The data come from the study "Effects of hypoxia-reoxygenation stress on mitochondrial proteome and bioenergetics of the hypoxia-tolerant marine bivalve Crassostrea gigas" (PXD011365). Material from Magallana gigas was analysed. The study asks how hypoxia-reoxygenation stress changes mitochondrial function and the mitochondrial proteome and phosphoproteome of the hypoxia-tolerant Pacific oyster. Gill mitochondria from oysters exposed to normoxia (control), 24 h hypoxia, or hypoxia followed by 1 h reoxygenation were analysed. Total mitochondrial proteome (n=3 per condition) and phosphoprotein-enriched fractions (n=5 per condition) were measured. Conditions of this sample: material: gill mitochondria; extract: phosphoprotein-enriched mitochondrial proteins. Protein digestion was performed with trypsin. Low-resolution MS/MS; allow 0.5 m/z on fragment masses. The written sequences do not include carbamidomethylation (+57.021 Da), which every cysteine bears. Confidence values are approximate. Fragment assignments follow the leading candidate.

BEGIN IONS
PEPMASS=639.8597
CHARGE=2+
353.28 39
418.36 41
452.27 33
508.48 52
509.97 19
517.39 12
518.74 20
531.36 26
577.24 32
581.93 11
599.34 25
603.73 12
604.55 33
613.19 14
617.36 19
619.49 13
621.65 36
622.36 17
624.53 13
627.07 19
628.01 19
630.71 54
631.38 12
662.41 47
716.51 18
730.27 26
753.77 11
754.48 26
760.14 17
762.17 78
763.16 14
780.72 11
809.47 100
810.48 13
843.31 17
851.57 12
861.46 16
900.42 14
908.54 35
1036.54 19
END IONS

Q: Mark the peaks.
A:
ion	m/z
y7	809.47
prec-H2O 2+	630.71
y6	662.41
y4	418.36
b3-H2O	353.28
y8	908.54
b4-H2O	452.27
y5	531.36
b5-H2O	599.34
y9 2+	518.74
y9	1036.54
b5	617.36
b7	861.46
b8-H2O	900.42
y7 isotope	810.48

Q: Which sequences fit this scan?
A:
* EIQVFMLGLTK (secure)

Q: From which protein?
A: Uncharacterized protein (A0A8W8ILR4), residues 249 to 259 (other genes whose proteins hold it: 6).